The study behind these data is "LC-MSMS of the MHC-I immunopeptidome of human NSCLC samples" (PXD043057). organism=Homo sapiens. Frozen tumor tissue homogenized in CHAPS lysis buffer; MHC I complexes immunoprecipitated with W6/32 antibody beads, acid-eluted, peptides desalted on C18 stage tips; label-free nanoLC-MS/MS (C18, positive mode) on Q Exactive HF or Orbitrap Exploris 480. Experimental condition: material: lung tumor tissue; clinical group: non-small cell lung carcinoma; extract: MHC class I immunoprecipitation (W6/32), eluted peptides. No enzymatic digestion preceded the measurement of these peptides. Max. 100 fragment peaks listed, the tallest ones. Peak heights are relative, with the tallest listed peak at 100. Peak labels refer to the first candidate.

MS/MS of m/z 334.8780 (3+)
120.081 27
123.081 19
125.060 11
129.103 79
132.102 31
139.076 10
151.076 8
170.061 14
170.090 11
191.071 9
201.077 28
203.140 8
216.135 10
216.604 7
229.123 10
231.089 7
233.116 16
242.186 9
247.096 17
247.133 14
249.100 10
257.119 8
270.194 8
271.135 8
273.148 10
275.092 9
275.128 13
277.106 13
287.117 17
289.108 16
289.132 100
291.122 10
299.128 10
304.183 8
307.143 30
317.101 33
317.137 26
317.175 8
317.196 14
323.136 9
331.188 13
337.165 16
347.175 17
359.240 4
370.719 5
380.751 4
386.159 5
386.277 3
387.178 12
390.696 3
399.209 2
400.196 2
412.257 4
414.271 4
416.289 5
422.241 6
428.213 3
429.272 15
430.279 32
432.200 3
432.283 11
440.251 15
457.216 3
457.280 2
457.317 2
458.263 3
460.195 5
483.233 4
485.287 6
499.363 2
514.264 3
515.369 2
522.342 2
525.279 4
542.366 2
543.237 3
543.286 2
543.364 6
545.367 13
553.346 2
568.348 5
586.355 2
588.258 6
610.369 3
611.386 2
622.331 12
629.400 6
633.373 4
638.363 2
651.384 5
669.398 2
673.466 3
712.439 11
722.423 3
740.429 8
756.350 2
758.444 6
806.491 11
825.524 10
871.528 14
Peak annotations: {"y1 +L": 132.102, "y2 +A": 203.140, "y4 +KT": 432.283, "y5 +L": 545.367, "y6 +K": 673.466, "y7²⁺ +S": 380.751, "b4": 458.263, "b8": 871.528, "y4-H2O": 414.271, "b4-H2O": 440.251}
Interpretation: LESKLKTAL 0.90
Molecular formula: C45H83N11O14 | Monoisotopic mass: 1001.6121 Da | Mass error: +0.1 ppm | Bonds covered: 6 of 8 | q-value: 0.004 | Measured neutral mass: 1001.612 Da | Order taken from the database: L1-E2, K6-T7